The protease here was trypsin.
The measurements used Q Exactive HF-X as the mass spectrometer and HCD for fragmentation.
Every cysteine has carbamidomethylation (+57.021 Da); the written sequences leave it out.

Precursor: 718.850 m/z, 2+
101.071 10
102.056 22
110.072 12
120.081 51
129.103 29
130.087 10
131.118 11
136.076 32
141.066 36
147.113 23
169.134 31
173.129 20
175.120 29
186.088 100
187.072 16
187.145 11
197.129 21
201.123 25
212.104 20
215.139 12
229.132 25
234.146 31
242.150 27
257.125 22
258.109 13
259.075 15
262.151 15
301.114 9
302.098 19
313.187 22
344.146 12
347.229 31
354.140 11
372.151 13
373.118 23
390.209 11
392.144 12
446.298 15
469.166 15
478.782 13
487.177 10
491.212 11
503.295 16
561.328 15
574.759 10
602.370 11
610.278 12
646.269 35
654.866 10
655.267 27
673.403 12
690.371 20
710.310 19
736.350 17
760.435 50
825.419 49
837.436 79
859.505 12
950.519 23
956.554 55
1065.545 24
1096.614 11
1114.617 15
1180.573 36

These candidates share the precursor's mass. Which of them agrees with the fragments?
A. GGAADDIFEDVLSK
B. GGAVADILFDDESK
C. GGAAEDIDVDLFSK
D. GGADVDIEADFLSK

A, that is, GGAADDIFEDVLSK. Series b and y, matched ions: 14 for A, 3 for B, 5 for C and 5 for D.

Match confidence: 0.99
Peak labels:
- imm. E, 102.056
- imm. F, 120.081
- y1-H2O+, 129.103
- y1-NH3+, 130.087
- y1+, 147.113
- b3+, 186.088
- a4+, 229.132
- y2+, 234.146
- b4+, 257.125
- int. AAD, 258.109
- int. ADD, 302.098
- int. DDI, 344.146
- y3+, 347.229
- b5-H2O+, 354.140
- b5+, 372.151
- int. FED, 392.144
- y4+, 446.298
- b6-H2O+, 469.166
- b6+, 487.177
- int. DDIF, 491.212
- y5+, 561.328
- y6+, 690.371
- y7+, 837.436
- y8+, 950.519
- y9+, 1065.545
- y10+, 1180.573
Looks chimeric with: LQAMIEAGEVGTPVSAVLQSR [z=3] - y1+ 175.120, b2+ 242.150, y2+ 262.151, b3+ 313.187, y3+ 390.209, y4+ 503.295, y6+ 673.403, y7+ 760.435, y8+ 859.505, y9+ 956.554, y11+ 1114.617